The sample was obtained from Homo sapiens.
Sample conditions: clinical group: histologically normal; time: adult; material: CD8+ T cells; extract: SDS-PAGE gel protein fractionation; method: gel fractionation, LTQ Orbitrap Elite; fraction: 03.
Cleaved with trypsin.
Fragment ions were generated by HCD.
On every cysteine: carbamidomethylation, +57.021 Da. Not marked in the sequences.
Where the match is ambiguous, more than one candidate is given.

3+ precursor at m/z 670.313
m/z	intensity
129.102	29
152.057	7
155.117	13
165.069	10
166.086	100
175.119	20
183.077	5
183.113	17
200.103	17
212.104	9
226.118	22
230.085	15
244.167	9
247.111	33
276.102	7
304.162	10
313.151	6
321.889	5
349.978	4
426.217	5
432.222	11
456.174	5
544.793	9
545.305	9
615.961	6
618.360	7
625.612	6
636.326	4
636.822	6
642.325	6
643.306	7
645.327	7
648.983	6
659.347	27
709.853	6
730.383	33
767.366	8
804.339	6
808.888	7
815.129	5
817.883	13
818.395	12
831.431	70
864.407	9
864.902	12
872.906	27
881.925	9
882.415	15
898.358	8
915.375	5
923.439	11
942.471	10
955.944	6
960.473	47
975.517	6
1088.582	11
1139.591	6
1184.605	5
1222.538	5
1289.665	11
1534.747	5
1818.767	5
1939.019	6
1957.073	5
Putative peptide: VM(+15.99)QTDESNKETANLQER (99%)
Chemical formula: C79H133N25O34S
Theoretical neutral mass: 2007.9167 Da
Matched intensity: 51%
Bond coverage: 14 of 16
Taxon: Homo sapiens
Order not shown by the fragments: V1-M2, S7-N8
Peak assignments:
y7: 831.431
y8: 960.473
y6: 730.383
b2: 247.111
y15-H2O++: 872.906
y5: 659.347
y1: 175.119
b2-CH4SO: 183.113
y14++: 817.883
y9: 1088.582
y3: 432.222
y11: 1289.665
y2: 304.162
y8-H2O: 942.471
y15++: 881.925
y9++: 544.793
y4: 545.305
y13++: 767.366
y14-H2O++: 808.888
y11++: 645.327
M(+15.99)Q internal: 276.102
y5-NH3: 642.325
y11-NH3++: 636.822
y12++: 709.853
parent-CH4SO+++: 648.983
y10-H2O: 1184.605
y11-H2O++: 636.326